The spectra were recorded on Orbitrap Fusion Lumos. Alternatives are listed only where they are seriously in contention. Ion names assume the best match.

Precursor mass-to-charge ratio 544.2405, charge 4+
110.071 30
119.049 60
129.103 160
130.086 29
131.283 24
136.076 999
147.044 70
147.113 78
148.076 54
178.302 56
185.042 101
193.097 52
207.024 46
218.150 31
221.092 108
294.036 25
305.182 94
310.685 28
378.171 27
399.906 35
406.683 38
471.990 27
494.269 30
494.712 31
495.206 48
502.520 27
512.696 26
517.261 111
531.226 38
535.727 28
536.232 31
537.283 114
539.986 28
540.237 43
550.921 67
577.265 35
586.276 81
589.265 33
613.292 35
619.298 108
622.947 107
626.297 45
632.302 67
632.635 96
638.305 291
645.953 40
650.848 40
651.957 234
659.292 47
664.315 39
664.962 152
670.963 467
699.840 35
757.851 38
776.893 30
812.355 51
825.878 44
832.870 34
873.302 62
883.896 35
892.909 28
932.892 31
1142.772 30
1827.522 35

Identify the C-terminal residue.
Lysine, symbol K.

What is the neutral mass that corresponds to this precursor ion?
Using (m/z − 1.00728) × 4, the mass is 2172.933 Da.

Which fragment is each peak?
147.113 y1
218.150 y2
305.182 y3
517.261 y5
812.355 y7
406.683 y7^2+
586.276 y11^2+
699.840 y13^2+
825.878 y15^2+
550.921 y15^3+
622.947 y17^3+
651.957 y18^3+
670.963 y19^3+
221.092 b2
129.103 y1-H2O
130.086 y1-NH3
537.283 y11-H3PO4^2+
577.265 y11-H2O^2+
650.848 y13-H3PO4^2+
776.893 y15-H3PO4^2+
873.302 b8-NH3
193.097 a2
539.986 precursor-NH3^4+
110.071 Imm-H
136.076 Imm-Y
540.237 precursor-NH3^4+ M+1

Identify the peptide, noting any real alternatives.
YGSTDHDNLSSGKKS[+79.9663]PDSAK
Reliability: 98%
Also possible: none

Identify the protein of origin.
Clathrin interactor EPSIN 1 (EPSIN1, Q8VY07), residues 232 to 251.

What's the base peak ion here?
m/z 136.076 is identified as Imm-Y, representing the immonium ion of tyrosine.